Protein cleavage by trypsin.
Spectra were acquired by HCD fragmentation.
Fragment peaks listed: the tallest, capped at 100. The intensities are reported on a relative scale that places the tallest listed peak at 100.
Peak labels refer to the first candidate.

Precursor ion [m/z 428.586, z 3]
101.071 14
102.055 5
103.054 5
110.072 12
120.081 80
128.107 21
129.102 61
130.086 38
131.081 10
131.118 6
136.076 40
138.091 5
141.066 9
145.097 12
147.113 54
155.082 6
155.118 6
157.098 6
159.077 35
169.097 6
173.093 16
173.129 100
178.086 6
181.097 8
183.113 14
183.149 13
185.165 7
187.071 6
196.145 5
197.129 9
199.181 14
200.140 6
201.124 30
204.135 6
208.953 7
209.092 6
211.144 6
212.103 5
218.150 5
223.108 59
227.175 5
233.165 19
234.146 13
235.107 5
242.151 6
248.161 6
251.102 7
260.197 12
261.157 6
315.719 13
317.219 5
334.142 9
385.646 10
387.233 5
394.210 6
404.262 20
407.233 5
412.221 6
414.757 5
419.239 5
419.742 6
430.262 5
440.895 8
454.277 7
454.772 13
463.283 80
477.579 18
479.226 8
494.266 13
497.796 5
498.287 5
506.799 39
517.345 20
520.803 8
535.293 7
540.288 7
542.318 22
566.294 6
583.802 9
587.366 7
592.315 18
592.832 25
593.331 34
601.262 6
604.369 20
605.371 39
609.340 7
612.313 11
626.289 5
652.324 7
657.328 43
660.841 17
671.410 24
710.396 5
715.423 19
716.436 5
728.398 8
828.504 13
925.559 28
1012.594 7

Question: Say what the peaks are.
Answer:
173.129,a2
463.283,y8++
129.102,y1-H2O
147.113,y1
506.799,y9++
130.086,y1-NH3
201.124,b2
925.559,y8
542.318,y10++
715.423,y6
101.071,Imm-Q
183.113,b2-H2O
454.772,y8-NH3++
828.504,y7
131.081,y2++
587.366,y5
1012.594,y9
261.157,y2
497.796,y9-H2O++
414.757,y7++
498.287,y9-NH3++

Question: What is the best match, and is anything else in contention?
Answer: VTASPLQRLGNK (0.99)

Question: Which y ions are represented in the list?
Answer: y1, y2, y5, y6, y7, y8, y9 and y10.

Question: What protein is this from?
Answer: Peroxisomal 2,4-dienoyl-CoA reductase [(3E)-enoyl-CoA-producing] (DECR2, Q9NUI1), residues 231 to 242.